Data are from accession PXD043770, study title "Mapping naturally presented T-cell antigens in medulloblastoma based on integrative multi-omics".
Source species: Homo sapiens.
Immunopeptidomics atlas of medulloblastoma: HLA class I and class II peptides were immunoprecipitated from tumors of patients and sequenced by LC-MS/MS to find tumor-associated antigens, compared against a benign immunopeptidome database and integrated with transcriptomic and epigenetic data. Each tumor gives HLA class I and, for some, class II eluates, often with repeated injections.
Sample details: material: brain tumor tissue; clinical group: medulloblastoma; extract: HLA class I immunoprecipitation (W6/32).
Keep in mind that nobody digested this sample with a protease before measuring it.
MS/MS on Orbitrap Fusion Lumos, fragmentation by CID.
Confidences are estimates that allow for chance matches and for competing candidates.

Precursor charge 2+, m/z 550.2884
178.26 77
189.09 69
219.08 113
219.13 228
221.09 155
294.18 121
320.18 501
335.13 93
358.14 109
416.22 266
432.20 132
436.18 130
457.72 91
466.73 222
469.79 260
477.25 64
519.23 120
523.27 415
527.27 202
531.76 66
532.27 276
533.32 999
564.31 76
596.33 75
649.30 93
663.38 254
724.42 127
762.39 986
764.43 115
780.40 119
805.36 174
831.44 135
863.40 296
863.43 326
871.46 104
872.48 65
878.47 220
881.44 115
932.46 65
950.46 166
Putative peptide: EVM[Oxidation]KYITSL - 0.99
Mods: oxidation on M3
Calculated monoisotopic mass: 1098.5631 Da
Precursor mass error: -0.8 ppm
Explained intensity: 37%
Cleavages seen: 5 of 8
From protein: C-1-tetrahydrofolate synthase, cytoplasmic (MTHFD1, P11586)
Location: 80-88
Species: Homo sapiens
Stretches of unproven order: E1-V2, Y5-I6, S8-L9
Assignments: 219.13 = y2; 320.18 = y3; 358.14 = b3-H2O; 477.25 = y8-NH3++; 596.33 = y5; 649.30 = b5-H2O; 724.42 = y6; 762.39 = b6-H2O; 780.40 = b6; 863.43 = b7-H2O; 871.46 = y7; 881.44 = b7; 950.46 = b8-H2O